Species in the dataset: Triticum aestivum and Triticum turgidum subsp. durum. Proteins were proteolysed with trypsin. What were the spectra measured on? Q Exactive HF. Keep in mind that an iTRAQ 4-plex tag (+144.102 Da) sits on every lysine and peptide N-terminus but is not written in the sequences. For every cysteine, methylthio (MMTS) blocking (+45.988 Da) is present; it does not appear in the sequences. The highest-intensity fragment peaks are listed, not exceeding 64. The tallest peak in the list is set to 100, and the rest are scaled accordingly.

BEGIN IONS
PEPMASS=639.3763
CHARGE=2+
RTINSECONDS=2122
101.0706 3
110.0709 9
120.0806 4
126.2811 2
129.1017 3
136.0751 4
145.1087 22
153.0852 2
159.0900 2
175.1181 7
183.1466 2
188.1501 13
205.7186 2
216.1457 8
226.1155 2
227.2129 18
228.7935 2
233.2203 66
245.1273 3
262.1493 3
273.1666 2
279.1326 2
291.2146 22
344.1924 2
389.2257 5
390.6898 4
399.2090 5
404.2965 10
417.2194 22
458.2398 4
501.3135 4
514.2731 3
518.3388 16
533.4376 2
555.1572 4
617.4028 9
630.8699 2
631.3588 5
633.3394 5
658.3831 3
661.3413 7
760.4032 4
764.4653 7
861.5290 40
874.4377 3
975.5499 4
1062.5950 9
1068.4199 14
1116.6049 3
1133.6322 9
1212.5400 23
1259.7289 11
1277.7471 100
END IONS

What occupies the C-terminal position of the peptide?
Residue: lysine (K).

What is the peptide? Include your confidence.
ASNPFVNLK (high)

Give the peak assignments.
imm F at 120.0806, cleaved tag at 145.1087, a1 at 188.1501, b1 at 216.1457, y1 at 291.2146, int PFV at 344.1924, a3 at 389.2257, b3-H2O at 399.2090, y2 at 404.2965, b3 at 417.2194, int NPFV at 458.2398, y3-NH3 at 501.3135, b4 at 514.2731, y3 at 518.3388, y4 at 617.4028, prec-NH3++ at 630.8699, a5 at 633.3394, b5 at 661.3413, b6 at 760.4032, y5 at 764.4653, y6 at 861.5290, b7 at 874.4377, y7 at 975.5499, y8 at 1062.5950

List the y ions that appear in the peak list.
y1, y2, y3, y4, y5, y6, y7 and y8.

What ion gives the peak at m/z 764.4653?
m/z 764.4653 is assigned as y5, that is, the last 5 residues (FVNLK), charge 1+.